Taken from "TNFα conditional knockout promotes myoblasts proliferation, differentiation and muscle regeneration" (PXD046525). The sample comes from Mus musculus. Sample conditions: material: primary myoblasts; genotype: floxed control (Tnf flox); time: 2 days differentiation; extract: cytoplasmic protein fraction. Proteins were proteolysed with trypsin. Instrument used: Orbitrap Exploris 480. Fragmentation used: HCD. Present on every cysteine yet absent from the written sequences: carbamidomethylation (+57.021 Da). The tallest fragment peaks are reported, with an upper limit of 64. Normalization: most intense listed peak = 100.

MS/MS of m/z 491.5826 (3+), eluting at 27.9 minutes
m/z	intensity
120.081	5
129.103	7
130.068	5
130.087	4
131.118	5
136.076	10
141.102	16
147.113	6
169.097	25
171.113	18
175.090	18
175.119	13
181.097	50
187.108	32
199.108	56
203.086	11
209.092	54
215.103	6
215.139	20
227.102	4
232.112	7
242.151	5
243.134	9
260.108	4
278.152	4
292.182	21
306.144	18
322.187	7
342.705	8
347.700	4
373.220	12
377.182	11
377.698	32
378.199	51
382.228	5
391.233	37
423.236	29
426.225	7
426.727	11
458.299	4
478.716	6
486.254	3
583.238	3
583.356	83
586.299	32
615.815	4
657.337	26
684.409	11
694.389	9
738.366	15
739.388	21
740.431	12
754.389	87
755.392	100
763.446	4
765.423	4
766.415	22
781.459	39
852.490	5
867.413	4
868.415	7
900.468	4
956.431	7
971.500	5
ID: LECVAFNHQNLK
Confidence in the match: 0.90
Formula: C64H101N19O19S; Monoisotopic mass: 1471.7242 Da; Precursor mass error: +1.2 ppm; Bond coverage: 4 of 11; From protein: Fibronectin type-III domain-containing protein 3A (Fndc3a, Q8BX90); Location: 957-968
Annotated peaks:
  120.081 imm(F)
  129.103 y1-H2O
  130.087 y1-NH3
  147.113 y1
  215.139 a2
  243.134 b2
  486.254 y8^2
  900.468 y7
  971.500 y8